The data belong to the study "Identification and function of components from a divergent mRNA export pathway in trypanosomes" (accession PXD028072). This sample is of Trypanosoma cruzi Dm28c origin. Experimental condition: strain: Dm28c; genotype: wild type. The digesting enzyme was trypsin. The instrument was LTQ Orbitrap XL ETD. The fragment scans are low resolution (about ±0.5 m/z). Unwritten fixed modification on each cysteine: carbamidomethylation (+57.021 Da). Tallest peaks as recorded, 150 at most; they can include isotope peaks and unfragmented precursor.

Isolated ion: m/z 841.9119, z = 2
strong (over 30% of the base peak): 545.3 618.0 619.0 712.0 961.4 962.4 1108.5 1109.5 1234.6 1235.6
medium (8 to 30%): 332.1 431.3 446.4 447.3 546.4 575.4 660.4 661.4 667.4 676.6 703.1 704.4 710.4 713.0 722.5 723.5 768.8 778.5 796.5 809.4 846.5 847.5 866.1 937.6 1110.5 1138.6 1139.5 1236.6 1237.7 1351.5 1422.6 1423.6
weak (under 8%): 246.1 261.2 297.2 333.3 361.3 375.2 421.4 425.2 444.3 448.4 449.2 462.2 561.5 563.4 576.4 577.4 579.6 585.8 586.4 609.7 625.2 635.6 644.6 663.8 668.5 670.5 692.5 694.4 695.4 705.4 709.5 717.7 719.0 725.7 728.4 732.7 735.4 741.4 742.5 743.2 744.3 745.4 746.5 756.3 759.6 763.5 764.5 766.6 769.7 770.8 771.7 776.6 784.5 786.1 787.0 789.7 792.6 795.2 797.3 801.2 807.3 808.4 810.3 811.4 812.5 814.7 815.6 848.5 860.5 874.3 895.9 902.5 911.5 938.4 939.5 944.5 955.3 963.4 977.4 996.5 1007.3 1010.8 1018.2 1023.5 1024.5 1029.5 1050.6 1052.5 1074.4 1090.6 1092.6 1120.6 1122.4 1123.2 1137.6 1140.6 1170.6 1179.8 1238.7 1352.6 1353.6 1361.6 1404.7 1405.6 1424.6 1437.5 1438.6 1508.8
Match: FLADKFDWDVAEAR [0.99]
Chemical formula: C78H111N19O23; Share of listed intensity explained: 50%; Bonds covered: 11 of 13; Organism: Trypanosoma cruzi; Order taken from the database: F1-L2, A13-R14
Ions assigned:
y9	1108.5
y8	961.4
y9 M+1	1109.5
y12^2	712.0
y5	545.3
y8 M+1	962.4
y10	1236.6
y6	660.4
y7	846.5
b6	722.5
y5 M+1	546.4
y7 M+1	847.5
y11^2	676.6
y12	1422.6
b6-H2O	704.4
b3	332.1
y4	446.4
b9	1138.6
y11	1351.5
y11-H2O^2	667.4
y6 M+1	661.4
y12 M+1	1423.6
y12-H2O^2	703.1
b5	575.4
b9 M+1	1139.5
b8	1023.5
y11 M+1	1352.6
y2	246.1
y12-H2O	1404.7
a6	694.4
b2	261.2
y3	375.2
b8 M+1	1024.5
y8-NH3	944.5
b9-H2O	1120.6